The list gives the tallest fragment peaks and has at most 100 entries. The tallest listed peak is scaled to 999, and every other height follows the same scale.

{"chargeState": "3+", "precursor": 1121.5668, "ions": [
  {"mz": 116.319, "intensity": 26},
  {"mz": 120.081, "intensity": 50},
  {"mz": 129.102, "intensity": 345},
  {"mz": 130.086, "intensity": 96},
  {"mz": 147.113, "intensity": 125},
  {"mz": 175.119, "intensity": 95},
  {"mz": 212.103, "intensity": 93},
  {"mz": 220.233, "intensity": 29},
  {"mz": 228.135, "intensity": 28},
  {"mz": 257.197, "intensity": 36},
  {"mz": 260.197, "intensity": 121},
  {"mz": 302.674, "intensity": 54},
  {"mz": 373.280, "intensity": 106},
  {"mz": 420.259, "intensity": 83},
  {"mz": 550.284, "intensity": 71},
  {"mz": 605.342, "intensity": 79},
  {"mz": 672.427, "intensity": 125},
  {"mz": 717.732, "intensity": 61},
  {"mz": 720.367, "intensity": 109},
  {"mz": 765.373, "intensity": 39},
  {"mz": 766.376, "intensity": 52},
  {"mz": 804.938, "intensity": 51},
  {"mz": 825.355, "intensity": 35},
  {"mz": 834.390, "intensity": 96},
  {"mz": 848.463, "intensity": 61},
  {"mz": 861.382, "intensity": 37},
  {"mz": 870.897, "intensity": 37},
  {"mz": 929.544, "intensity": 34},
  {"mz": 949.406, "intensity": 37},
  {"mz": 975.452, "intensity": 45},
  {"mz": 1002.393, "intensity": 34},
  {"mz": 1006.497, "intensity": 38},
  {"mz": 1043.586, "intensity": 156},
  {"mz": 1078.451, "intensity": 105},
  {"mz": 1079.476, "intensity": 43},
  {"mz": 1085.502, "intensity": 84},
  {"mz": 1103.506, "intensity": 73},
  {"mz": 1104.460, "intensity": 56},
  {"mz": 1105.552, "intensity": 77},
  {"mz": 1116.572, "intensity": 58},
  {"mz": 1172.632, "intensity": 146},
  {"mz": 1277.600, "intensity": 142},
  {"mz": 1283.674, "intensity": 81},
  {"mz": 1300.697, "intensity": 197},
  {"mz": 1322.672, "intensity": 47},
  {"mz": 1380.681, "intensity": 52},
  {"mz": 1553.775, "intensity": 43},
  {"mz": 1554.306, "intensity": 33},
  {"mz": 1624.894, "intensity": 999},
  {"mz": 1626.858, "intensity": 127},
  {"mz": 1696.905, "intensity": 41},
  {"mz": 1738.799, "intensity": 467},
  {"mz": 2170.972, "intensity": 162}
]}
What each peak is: y14 1624.89, b17 1738.80, b2++ 129.10, y11 1300.70, y10 1172.63, b12 1277.60, y1 147.11, y6 672.43, y2 260.20, b6 720.37, y3 373.28, b16++ 834.39, y1-NH3 130.09, PN internal 212.10, b3 420.26, y11-NH3 1283.67, b5 605.34, b10 1105.55, y15++ 848.46, imm(F) 120.08, b19++ 975.45, y29++ 1553.78, b9 1006.50, b17-NH3++ 861.38, b2 257.20, NI internal 228.14
Proposed peptides:
1. KKYGQDATNVGDEGGFAPNIQENKEGLELLK [firm]
Modified residues: none
Formula: C146H232N40O51
Calculated mass: 3361.6790 Da
Share of listed intensity explained: 69%
Bonds covered: 16 of 30
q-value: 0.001

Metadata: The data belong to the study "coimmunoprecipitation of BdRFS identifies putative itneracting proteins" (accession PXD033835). This sample is of Brachypodium distachyon origin. Recorded for this sample: material: leaf; health: healthy; extract: co-immunoprecipitation eluate, in-gel trypsin digest. The sample was digested using trypsin. Instrument of acquisition: Q Exactive HF. The software merged each recognised isotope cluster into one peak at charge 1.